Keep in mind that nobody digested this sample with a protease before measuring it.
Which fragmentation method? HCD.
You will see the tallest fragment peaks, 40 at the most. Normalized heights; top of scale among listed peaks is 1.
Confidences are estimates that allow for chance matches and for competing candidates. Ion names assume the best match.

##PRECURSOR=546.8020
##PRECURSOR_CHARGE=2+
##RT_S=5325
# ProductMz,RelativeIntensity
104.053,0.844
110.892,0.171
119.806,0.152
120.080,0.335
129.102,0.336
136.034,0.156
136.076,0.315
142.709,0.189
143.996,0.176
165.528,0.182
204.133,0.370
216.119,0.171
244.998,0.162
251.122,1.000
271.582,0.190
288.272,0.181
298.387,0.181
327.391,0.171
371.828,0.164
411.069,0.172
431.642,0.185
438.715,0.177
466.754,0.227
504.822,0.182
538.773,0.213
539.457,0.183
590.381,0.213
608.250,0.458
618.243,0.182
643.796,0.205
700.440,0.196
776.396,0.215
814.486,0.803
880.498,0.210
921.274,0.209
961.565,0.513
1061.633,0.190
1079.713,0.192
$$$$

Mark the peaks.
  204.133 y2
  700.440 y6
  814.486 y7
  961.565 y8
  776.396 b6
  129.102 y1-H2O
  251.122 a2
  104.053 M immonium
  120.080 F immonium

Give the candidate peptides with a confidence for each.
- MFNIRNIGK, 99%

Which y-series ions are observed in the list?
y2, y6, y7 and y8.

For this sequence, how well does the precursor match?
From the calculated m/z, 546.8028, an error of -1.4 ppm follows.